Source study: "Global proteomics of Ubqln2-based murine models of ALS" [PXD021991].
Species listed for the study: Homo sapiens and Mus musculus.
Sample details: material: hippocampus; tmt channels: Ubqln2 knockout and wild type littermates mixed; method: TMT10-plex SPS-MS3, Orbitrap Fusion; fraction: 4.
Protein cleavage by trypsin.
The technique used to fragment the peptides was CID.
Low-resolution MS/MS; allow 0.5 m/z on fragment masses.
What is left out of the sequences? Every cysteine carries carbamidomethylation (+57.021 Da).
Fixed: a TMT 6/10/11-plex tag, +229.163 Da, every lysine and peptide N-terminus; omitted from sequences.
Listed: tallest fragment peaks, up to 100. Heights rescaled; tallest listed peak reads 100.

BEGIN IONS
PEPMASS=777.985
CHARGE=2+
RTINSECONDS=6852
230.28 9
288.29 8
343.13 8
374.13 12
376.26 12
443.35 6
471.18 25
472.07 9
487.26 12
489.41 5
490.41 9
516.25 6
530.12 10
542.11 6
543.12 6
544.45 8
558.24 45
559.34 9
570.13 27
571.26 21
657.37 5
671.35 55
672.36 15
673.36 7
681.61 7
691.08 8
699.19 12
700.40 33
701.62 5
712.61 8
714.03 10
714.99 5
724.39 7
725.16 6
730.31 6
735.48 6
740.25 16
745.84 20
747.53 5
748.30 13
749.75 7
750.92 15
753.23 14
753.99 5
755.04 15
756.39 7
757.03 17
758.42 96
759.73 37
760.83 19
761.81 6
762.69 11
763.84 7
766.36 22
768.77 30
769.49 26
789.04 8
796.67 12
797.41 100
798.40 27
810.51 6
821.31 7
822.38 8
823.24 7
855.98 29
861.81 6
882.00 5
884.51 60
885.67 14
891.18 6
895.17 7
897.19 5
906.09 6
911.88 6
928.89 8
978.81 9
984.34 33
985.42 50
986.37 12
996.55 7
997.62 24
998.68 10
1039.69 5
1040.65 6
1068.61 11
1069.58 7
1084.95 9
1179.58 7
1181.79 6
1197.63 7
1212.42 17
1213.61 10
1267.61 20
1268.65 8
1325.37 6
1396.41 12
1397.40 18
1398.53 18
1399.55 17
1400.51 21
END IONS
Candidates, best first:
  GSLALSPPLNK	99%
Calculated mass: 1553.9547 Da
Cleavages seen: 7 of 10
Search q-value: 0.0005
From protein: Intraflagellar transport protein 22 homolog (Ift22, Q9DAI2)
Protein's organism: Mus musculus
Neutral mass: 1553.955 Da
Annotation: 376.26: y1 | 700.40: y4 | 797.41: y5 | 884.51: y6 | 997.62: y7 | 1068.61: y8 | 1181.79: y9 | 374.13: b2 | 487.26: b3 | 558.24: b4 | 671.35: b5 | 758.42: b6 | 1179.58: b10 | 490.41: y2 or y7-H2O++ | 768.77: prec-H2O++ | 559.34: b4 isotope | 672.36: b5 isotope | 798.40: y5 isotope | 885.67: y6 isotope | 998.68: y7 isotope | 1069.58: y8 isotope